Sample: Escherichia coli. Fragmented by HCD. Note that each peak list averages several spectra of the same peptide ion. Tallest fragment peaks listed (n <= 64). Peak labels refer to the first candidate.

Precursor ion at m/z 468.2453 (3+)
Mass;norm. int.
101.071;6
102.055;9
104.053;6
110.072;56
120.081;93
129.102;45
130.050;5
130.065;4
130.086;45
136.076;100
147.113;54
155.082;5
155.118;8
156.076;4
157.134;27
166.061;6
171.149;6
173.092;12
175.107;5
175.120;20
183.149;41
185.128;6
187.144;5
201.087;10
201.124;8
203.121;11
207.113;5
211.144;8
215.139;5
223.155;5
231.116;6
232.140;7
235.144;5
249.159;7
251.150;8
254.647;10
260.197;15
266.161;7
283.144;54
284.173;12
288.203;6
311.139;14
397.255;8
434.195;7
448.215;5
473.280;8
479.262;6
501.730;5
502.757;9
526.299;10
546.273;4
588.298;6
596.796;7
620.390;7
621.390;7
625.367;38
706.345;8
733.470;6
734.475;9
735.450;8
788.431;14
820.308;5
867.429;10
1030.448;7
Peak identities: 147.113 (y1+); 260.197 (y2+); 187.144 (y3++); 502.757 (y8++); 546.273 (y9++); 596.796 (y10++); 211.144 (b2+); 434.195 (b8++); 1030.448 (b9+); 129.102 (y1-H2O+); 130.086 (y1-NH3+); 183.149 (a2+); 102.055 (imm E); 110.072 (imm H); 136.076 (imm Y)
Match: PITSHSDEYLIK
Est. probability: 0.99
Formula: C63H99N15O21; Calculated mass: 1401.7140 Da; Intensity explained: 43%; Taxon: Escherichia coli; Residues the ladder does not order: P1-I2, H5-E8